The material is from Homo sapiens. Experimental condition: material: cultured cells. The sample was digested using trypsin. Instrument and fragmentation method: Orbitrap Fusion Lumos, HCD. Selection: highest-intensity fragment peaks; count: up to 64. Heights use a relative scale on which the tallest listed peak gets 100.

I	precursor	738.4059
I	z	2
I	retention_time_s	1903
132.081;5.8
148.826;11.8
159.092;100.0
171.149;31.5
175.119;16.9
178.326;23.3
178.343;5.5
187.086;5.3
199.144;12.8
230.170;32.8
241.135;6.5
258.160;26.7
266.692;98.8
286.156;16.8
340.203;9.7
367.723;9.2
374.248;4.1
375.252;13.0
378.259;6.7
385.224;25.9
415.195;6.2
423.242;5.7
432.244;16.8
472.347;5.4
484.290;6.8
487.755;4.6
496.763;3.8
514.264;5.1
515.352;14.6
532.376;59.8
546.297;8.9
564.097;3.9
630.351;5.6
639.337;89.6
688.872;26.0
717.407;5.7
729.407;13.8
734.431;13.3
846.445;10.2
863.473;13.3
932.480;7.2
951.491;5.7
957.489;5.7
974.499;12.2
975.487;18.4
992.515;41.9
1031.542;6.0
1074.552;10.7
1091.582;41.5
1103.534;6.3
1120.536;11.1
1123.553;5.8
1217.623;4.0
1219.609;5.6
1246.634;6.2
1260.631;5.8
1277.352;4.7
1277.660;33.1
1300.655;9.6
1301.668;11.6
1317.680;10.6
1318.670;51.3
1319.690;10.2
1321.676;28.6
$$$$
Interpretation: VVWVEESDK(tmt)R
P(correct): 0.99
Modified residues: a TMT 6/10/11-plex tag on K9 | Elemental formula: C63[13C]4H107N16[15N]O20 | Theoretical neutral mass: 1474.7983 Da | Precursor mass error: -0.7 ppm | Share of listed intensity explained: 64%
Fragment assignments: Imm-W (159.092); y8^2 (639.337); y2 (532.376); y6 (992.515); y7 (1091.582); y8 (1277.660); intact tag (230.170); a2 (171.149); internal VW-CO (258.160); y9^2 (688.872); b3 (385.224); y6-NH3 (975.487); y1 (175.119); internal VW (286.156); y5^2 (432.244); y2-NH3 (515.352); precursor-H2O^2 (729.407); y4 (734.431); y5 (863.473); b2 (199.144); y6-H2O (974.499); y7-NH3 (1074.552); y5-NH3 (846.445); y7^2 (546.297); b4 (484.290); internal WVE (415.195); y8-NH3 (1260.631); y5-H2O^2 (423.242); y4-NH3 (717.407); internal VWVE (514.264); y6-H2O^2 (487.755); y6^2 (496.763)